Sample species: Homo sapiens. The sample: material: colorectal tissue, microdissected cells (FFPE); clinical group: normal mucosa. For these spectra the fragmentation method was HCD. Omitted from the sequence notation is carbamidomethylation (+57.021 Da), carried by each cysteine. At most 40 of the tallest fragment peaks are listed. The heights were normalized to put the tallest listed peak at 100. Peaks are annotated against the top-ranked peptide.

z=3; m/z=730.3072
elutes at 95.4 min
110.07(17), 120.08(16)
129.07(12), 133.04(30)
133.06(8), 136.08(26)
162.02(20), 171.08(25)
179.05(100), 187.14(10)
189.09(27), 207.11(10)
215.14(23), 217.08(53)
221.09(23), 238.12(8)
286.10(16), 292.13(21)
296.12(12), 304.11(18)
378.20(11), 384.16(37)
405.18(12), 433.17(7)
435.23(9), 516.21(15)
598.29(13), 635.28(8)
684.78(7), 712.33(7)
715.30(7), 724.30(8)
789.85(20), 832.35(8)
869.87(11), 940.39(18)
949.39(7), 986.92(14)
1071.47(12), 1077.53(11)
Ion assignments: 110.07 immonium H; 120.08 immonium F; 133.04 immonium C(cam); 136.08 immonium Y; 179.05 y1; 189.09 a2; 217.08 b2; 286.10 b3-H2O; 292.13 y2; 304.11 b3; 433.17 b4-H2O; 684.78 y11^2+; 724.30 parent-H2O^3+; 789.85 y13^2+; 869.87 y14^2+; 949.39 b16^2+; 986.92 y16^2+; 1071.47 y9
Best candidate: TDSFCPLHCPAHSHYSIC
Posterior probability: 90%
Mods: only the fixed ones | Molecular formula: C93H133N27O29S3 | Theoretical neutral mass: 2187.8925 Da | Intensity explained: 57% | Backbone bonds with an ion: 8 of 17 | Taxon: Homo sapiens | Neutral mass: 2187.900 Da | Residues the ladder does not order: T1-D2, P6-L7, H8-C9, P10-S16